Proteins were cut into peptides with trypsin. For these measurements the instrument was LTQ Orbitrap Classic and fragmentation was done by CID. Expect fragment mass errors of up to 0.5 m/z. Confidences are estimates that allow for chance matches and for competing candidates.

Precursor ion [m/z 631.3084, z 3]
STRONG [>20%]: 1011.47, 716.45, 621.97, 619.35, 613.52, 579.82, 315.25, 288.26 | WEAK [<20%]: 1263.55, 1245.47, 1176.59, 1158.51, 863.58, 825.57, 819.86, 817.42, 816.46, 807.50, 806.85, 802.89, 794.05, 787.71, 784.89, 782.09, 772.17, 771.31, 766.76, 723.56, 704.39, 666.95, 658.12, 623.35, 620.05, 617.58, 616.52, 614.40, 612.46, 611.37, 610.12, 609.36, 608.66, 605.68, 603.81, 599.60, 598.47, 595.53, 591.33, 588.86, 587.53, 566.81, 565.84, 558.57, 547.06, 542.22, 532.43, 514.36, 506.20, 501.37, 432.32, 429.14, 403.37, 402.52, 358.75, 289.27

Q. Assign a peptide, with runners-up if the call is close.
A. {"ELGM[Oxidation]LPDKEFSPEDIR": "99%"}

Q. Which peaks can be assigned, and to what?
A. 716.45: y(6), 288.26: y(2), 315.25: y(5)^2, 1011.47: b(9)-H2O, 579.82: b(10)-H2O^2, 666.95: y(11)^2, 623.35: b(11)-H2O^2, 802.89: b(14)^2, 588.86: b(10)^2, 612.46: y(5)-NH3, 825.57: y(14)^2, 609.36: y(10)-H2O^2, 863.58: y(7), 358.75: y(6)^2, 723.56: y(12)^2, 1263.55: b(11), 611.37: y(5)-H2O, 403.37: y(3), 432.32: y(7)^2, 1176.59: b(10), 532.43: y(4), 514.36: y(4)-H2O

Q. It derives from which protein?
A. Uncharacterized protein (BatF92_03440, A0A0P0F0F1), residues 38 to 53; the same sequence is also encoded elsewhere (other genes: 1).

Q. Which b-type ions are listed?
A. b10, b11 and b14.

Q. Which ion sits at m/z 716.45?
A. It is y(6) at m/z 716.45: the last 6 residues (SPEDIR), charge 1+.